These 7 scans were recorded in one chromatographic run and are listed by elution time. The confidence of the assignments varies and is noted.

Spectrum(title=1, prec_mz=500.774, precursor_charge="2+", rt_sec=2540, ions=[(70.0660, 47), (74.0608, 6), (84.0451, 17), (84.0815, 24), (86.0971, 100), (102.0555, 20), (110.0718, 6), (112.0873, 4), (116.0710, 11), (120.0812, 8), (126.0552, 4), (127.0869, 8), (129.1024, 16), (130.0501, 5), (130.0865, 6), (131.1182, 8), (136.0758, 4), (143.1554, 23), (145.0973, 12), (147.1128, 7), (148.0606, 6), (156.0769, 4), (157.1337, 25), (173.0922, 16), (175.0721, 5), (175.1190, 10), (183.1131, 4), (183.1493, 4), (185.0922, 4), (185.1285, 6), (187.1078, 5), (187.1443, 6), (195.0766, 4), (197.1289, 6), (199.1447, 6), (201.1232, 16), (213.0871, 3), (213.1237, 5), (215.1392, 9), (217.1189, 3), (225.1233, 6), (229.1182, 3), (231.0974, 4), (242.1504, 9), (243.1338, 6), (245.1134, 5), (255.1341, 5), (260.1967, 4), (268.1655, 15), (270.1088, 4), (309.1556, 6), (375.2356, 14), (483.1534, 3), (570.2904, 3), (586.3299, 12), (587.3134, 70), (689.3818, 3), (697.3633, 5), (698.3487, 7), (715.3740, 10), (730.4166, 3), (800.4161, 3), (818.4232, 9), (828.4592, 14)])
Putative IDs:
* ATLQPN(deam)SLR - 98%
Share of listed intensity explained: 58%; Cleavages seen: 5 of 8; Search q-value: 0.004; Precursor neutral mass: 999.533 Da
Assignments: 70.0660 Imm-P, 74.0608 Imm-T, 84.0451 Imm-Q-NH3, 86.0971 Imm-L/I, 112.0873 Imm-R-NH3, 145.0973 a2, 173.0922 b2, 175.1190 y1, 183.1131 SL-H2O internal, 185.0922 PN(deam)-CO internal, 187.1443 TL-CO internal, 197.1289 TL-H2O internal, 201.1232 SL internal, 213.0871 PN(deam) internal, 215.1392 TL internal, 242.1504 LQ internal, 268.1655 b3-H2O, 375.2356 y3, 570.2904 y5-NH3, 587.3134 y5, 697.3633 y6-H2O, 698.3487 y6-NH3, 715.3740 y6, 828.4592 y7

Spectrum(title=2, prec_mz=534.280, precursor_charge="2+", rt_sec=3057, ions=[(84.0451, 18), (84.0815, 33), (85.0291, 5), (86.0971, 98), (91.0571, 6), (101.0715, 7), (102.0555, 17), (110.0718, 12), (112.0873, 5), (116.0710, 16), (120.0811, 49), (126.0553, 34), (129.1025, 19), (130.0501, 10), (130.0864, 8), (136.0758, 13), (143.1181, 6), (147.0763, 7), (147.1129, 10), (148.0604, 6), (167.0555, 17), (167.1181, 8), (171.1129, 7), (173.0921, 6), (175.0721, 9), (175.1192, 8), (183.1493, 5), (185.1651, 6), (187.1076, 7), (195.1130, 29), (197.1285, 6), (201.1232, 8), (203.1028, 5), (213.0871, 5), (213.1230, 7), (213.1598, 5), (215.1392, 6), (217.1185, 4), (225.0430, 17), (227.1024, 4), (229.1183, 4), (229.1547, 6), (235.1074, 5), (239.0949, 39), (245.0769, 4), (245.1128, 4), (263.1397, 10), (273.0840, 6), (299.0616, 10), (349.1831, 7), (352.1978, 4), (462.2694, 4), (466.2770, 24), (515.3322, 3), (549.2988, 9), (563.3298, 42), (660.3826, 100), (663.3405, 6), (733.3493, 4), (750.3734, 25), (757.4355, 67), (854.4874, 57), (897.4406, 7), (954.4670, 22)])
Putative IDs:
* LGFSNSLSSR - 99%
Share of listed intensity explained: 25%; Cleavages seen: 8 of 9; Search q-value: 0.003; Precursor neutral mass: 1066.545 Da
Assignments: 86.0971 Imm-L/I, 112.0873 Imm-R-NH3, 120.0811 Imm-F, 143.1181 a2, 171.1129 b2, 175.1192 y1, 349.1831 y3, 462.2694 y4, 549.2988 y5, 663.3405 y6, 733.3493 y7-NH3, 750.3734 y7, 897.4406 y8, 954.4670 y9

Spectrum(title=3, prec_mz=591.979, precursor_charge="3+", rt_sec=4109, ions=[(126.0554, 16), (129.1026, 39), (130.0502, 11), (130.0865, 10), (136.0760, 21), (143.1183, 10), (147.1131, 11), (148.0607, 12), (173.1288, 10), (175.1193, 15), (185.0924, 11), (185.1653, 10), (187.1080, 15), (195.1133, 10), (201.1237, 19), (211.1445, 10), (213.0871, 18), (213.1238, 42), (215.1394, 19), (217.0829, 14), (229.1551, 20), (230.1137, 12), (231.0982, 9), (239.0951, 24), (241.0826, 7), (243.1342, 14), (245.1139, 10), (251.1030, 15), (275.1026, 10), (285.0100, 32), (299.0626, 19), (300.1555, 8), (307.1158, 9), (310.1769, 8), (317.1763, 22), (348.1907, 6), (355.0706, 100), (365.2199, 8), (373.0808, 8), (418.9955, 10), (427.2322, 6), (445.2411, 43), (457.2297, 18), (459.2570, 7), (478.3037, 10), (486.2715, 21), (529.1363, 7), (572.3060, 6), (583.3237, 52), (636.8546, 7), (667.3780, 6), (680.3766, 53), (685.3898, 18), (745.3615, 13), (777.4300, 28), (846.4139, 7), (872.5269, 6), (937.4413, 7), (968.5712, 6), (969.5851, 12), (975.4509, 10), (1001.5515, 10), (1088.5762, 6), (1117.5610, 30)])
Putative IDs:
* IKSEGGLIETWNPSNK at M+1 - 90%
Share of listed intensity explained: 17%; Cleavages seen: 8 of 15; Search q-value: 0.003; Precursor neutral mass: 1772.915 Da (M+1 peak)
Assignments: 129.1026 y1-H2O, 130.0865 y1-NH3, 147.1131 y1, 348.1907 y3, 427.2322 y4-H2O, 445.2411 y4, 572.3060 b6, 667.3780 b7-H2O, 685.3898 b7, 745.3615 y6, 846.4139 y7, 975.4509 y8

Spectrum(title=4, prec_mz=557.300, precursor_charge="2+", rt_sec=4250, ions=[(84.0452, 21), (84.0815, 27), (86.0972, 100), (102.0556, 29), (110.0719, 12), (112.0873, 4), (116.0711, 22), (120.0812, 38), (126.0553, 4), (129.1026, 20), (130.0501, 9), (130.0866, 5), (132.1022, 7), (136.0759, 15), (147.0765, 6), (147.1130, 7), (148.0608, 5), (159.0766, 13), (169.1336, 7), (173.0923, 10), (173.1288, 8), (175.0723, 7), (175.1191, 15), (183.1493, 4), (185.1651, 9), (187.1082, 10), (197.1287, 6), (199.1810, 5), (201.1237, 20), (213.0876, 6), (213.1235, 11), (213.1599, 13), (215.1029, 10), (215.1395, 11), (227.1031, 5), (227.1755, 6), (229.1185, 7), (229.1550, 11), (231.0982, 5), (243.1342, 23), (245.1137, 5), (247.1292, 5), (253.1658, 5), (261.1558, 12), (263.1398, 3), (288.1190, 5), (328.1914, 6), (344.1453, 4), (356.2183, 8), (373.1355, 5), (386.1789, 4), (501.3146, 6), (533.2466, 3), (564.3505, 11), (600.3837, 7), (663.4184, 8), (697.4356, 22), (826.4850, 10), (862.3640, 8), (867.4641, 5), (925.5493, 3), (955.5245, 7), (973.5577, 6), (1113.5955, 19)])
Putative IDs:
* SAEYVLLYR - 80%
Precursor neutral mass: 1112.585 Da
Assignments: 84.0452 Imm-E-H2O, 86.0972 Imm-L/I, 102.0556 Imm-E, 112.0873 Imm-R-NH3, 136.0759 Imm-Y, 159.0766 b2, 175.1191 y1, 288.1190 b3, 564.3505 y4, 663.4184 y5, 826.4850 y6, 955.5245 y7, 1113.5955 prec

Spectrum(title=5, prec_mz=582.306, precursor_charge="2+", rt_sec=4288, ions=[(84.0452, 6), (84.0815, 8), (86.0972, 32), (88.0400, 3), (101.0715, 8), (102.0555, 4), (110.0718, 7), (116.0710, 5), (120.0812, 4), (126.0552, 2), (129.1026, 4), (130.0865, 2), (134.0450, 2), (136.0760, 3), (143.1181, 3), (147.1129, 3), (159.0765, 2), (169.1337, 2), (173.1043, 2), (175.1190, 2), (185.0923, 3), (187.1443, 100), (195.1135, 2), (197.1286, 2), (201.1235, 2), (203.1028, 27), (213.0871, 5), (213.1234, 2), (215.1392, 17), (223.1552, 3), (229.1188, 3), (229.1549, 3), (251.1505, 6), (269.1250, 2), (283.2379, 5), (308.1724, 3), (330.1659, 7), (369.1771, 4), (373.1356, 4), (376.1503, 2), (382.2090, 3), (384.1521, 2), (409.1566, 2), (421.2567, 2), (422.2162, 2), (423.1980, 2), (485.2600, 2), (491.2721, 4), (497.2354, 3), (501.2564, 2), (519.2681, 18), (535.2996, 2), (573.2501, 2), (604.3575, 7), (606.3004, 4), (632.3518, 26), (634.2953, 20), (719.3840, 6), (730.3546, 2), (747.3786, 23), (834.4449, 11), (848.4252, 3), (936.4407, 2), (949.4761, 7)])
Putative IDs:
* TIDPNGLHIPS - 55%
Precursor neutral mass: 1162.597 Da
Assignments: 86.0972 Imm-L/I, 88.0400 y1-H2O, 110.0718 Imm-H, 185.0923 y2-H2O, 187.1443 a2, 197.1286 b2-H2O, 201.1235 ID-CO internal, 203.1028 y2, 213.0871 DP internal, 215.1392 b2, 223.1552 LH-CO internal, 229.1188 ID internal, 251.1505 LH internal, 269.1250 PNG internal, 308.1724 GLH internal, 330.1659 b3, 382.2090 PNGL internal, 384.1521 DPNG internal, 421.2567 GLHI internal, 422.2162 NGLH internal, 519.2681 PNGLH internal, 632.3518 PNGLHI internal, 719.3840 y7-H2O, 834.4449 y8, 848.4252 b8, 949.4761 y9

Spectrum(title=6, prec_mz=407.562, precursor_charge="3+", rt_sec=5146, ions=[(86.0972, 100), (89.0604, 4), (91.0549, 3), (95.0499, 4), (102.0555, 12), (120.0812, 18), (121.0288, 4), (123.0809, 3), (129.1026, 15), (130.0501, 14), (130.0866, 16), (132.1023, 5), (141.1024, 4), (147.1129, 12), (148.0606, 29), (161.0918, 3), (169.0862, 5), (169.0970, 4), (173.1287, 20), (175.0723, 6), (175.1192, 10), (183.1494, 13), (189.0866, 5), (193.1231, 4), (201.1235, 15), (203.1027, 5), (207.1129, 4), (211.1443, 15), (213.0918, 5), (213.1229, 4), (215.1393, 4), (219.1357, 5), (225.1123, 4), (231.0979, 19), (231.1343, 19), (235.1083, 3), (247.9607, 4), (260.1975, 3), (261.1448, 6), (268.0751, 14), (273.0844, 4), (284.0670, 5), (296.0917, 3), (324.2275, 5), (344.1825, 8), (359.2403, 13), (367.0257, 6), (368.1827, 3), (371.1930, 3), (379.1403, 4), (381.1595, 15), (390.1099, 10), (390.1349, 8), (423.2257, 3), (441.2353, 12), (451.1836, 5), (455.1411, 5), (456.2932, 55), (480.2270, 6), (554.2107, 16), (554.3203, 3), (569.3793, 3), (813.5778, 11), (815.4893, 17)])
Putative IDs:
* TVTSFDLPALR at M+1 - 99%
Share of listed intensity explained: 36%; Cleavages seen: 5 of 10; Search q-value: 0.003; Precursor neutral mass: 1219.664 Da (M+1 peak)
Assignments: 86.0972 Imm-L/I, 120.0812 Imm-F, 173.1287 a2, 175.1192 y1, 201.1235 b2, 359.2403 y3, 371.1930 b4-H2O, 451.1836 TSFD internal, 456.2932 y4, 569.3793 y5

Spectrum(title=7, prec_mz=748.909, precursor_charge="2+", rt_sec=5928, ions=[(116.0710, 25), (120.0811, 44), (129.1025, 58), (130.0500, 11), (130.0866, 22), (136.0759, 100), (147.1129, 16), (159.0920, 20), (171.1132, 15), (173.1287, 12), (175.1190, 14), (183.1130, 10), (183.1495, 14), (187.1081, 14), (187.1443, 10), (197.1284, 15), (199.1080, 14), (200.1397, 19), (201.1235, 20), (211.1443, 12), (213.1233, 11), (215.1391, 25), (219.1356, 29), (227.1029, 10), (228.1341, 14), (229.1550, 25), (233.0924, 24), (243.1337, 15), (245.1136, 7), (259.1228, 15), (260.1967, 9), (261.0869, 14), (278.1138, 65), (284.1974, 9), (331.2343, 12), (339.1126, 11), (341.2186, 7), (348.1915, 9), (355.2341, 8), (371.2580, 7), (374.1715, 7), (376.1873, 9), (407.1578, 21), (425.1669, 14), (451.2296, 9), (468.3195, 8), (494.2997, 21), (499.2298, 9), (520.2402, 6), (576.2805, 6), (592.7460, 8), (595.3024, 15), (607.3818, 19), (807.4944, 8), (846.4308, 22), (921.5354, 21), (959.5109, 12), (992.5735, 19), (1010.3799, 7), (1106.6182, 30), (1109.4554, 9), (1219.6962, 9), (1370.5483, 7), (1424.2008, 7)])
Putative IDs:
* YNLNANSILYALK - 99%
Share of listed intensity explained: 41%; Cleavages seen: 10 of 12; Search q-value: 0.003; Precursor neutral mass: 1495.803 Da
Assignments: 129.1025 y1-H2O, 130.0866 y1-NH3, 136.0759 Imm-Y, 147.1129 y1, 260.1967 y2, 261.0869 b2-NH3, 278.1138 b2, 331.2343 y3, 348.1915 LYA internal, 374.1715 b3-NH3, 494.2997 y4, 576.2805 b5, 607.3818 y5, 807.4944 y7, 921.5354 y8, 992.5735 y9, 1106.6182 y10, 1219.6962 y11

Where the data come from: Proteins were digested with trypsin. Instrument: Q Exactive.